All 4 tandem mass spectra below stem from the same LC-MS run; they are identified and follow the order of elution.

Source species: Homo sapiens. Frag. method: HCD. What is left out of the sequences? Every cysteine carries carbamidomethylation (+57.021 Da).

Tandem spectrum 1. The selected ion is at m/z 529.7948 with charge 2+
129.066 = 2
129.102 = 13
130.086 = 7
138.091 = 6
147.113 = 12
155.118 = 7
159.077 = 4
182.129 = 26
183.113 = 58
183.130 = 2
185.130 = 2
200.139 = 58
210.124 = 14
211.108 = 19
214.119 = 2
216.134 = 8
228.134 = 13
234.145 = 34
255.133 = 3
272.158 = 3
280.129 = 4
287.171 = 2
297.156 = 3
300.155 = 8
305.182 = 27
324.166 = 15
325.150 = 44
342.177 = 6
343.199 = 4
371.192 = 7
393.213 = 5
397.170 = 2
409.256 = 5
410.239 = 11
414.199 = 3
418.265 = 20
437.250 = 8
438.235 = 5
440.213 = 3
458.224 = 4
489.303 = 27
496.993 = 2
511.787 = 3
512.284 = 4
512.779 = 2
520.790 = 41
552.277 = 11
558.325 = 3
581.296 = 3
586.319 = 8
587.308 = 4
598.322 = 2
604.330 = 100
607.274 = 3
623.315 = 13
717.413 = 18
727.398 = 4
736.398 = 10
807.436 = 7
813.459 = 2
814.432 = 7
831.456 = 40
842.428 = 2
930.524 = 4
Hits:
1. QVNIN[+0.9840]ALASK (confidence 99%)
Theoretical neutral mass: 1057.5768 Da | Mass error: -1.6 ppm
Explained peaks:
* 147.11 = y1
* 234.15 = y2
* 305.18 = y3
* 418.27 = y4
* 489.30 = y5
* 604.33 = y6
* 717.41 = y7
* 831.46 = y8
* 930.52 = y9
* 228.13 = b2
* 342.18 = b3
* 129.10 = y1-H2O
* 130.09 = y1-NH3
* 216.13 = y2-H2O
* 287.17 = y3-H2O
* 586.32 = y6-H2O
* 587.31 = y6-NH3
* 814.43 = y8-NH3
* 210.12 = b2-H2O
* 211.11 = b2-NH3
* 324.17 = b3-H2O
* 325.15 = b3-NH3
* 437.25 = b4-H2O
* 438.24 = b4-NH3
* 552.28 = b5-H2O
* 623.32 = b6-H2O
* 736.40 = b7-H2O
* 807.44 = b8-H2O
* 200.14 = a2
* 520.79 = precursor-H2O(2+)
* 159.08 = AS internal
* 185.13 = AL internal
* 214.12 = VN internal
* 272.16 = LAS internal
* 300.16 = IN[+0.9840]A internal
* 343.20 = ALAS internal
* 371.19 = N[+0.9840]ALA internal
* 414.20 = NIN[+0.9840]A internal

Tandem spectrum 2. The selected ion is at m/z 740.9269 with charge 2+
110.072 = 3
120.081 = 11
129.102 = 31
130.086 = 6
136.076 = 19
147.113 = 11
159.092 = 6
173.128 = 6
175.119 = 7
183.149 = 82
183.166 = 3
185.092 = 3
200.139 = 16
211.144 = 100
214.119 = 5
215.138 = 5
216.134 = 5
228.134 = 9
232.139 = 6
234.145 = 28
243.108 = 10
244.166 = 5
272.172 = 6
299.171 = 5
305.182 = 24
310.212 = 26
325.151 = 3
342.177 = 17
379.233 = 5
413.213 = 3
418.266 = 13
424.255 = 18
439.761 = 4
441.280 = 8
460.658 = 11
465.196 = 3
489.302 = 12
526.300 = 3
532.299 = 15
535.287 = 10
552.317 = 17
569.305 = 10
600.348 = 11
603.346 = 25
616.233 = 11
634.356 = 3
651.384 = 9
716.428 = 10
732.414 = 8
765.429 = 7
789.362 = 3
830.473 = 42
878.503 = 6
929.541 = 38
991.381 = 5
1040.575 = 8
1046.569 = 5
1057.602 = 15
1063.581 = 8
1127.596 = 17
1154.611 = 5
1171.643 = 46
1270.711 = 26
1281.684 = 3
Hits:
1. PLVNQVNINALASK (confidence 99%)
Theoretical neutral mass: 1479.8409 Da | Mass error: -1.1 ppm
Explained peaks:
* 147.11 = y1
* 234.15 = y2
* 305.18 = y3
* 418.27 = y4
* 489.30 = y5
* 603.35 = y6
* 716.43 = y7
* 830.47 = y8
* 929.54 = y9
* 1057.60 = y10
* 1171.64 = y11
* 1270.71 = y12
* 211.14 = b2
* 310.21 = b3
* 424.26 = b4
* 552.32 = b5
* 651.38 = b6
* 765.43 = b7
* 878.50 = b8
* 1063.58 = b10
* 129.10 = y1-H2O
* 130.09 = y1-NH3
* 216.13 = y2-H2O
* 1040.58 = y10-NH3
* 1154.61 = y11-NH3
* 535.29 = b5-NH3
* 634.36 = b6-NH3
* 1046.57 = b10-NH3
* 183.15 = a2
* 732.41 = precursor-NH3(2+)
* 200.14 = QV-CO internal
* 214.12 = VN internal
* 228.13 = QV internal
* 243.11 = NQ internal
* 299.17 = INA internal
* 342.18 = VNQ internal
* 413.21 = NINA internal

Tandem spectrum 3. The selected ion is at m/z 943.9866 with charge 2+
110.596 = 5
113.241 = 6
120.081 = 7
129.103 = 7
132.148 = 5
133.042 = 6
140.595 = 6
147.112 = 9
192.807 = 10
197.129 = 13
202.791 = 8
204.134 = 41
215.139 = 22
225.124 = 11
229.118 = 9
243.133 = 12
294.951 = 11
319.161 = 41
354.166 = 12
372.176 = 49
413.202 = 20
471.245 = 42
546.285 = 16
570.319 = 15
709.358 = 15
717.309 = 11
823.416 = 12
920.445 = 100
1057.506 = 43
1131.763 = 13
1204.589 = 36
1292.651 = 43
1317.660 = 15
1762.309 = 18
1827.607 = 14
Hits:
1. EIEVVLFHPNYNIN[+0.9840]GK (confidence 99%)
Theoretical neutral mass: 1885.9574 Da | Mass error: +0.7 ppm
Explained peaks:
* 147.11 = y1
* 204.13 = y2
* 319.16 = y3
* 546.29 = y5
* 709.36 = y6
* 920.45 = y8
* 1057.51 = y9
* 1204.59 = y10
* 1317.66 = y11
* 243.13 = b2
* 372.18 = b3
* 471.25 = b4
* 570.32 = b5
* 129.10 = y1-H2O
* 225.12 = b2-H2O
* 354.17 = b3-H2O
* 215.14 = a2
* 229.12 = EV internal
* 120.08 = imm F

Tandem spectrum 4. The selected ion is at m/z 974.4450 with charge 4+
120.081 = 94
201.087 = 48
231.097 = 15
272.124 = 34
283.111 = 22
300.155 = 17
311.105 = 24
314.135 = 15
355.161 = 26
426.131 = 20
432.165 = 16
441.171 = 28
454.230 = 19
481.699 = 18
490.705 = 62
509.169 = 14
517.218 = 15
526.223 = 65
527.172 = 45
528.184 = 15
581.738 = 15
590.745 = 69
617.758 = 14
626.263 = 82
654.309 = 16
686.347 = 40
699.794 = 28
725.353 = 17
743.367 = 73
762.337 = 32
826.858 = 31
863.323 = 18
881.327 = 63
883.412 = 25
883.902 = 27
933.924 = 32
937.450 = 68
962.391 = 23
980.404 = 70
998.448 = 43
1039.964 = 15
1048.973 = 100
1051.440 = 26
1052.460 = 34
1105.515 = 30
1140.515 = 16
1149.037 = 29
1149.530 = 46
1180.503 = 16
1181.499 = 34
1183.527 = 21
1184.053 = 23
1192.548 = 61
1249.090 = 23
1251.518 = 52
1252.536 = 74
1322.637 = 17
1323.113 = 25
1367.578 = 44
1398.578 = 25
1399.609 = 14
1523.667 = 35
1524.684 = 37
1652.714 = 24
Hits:
1. M[+15.9949]YDTPQEVAEAFLSSLTETIEGVDAEDGHGPGEQQK (confidence 99%)
Theoretical neutral mass: 3893.7425 Da | Mass error: +2.1 ppm
Explained peaks:
* 686.35 = y6
* 743.37 = y7
* 937.45 = y9
* 1052.46 = y10
* 1181.50 = y11
* 1252.54 = y12
* 1367.58 = y13
* 1523.67 = y15
* 762.34 = y15(2+)
* 1652.71 = y16
* 826.86 = y16(2+)
* 883.41 = y17(2+)
* 933.92 = y18(2+)
* 998.45 = y19(2+)
* 1048.97 = y20(2+)
* 1105.52 = y21(2+)
* 1149.04 = y22(2+)
* 1192.55 = y23(2+)
* 1249.09 = y24(2+)
* 1322.64 = y25(2+)
* 311.11 = b2
* 426.13 = b3
* 527.17 = b4
* 881.33 = b7
* 980.40 = b8
* 1051.44 = b9
* 1251.52 = b11
* 1398.58 = b12
* 725.35 = y7-H2O
* 1039.96 = y20-H2O(2+)
* 1140.52 = y22-NH3(2+)
* 1183.53 = y23-H2O(2+)
* 509.17 = b4-H2O
* 863.32 = b7-H2O
* 962.39 = b8-H2O
* 283.11 = a2
* 201.09 = AE internal
* 231.10 = TE internal
* 272.12 = AEA internal
* 300.16 = EVA internal
* 314.14 = DTP internal
* 355.16 = PQE internal
* 454.23 = PQEV internal
* 654.31 = PQEVAE internal
* 120.08 = imm F
* 1149.53 = y22(2+) M+1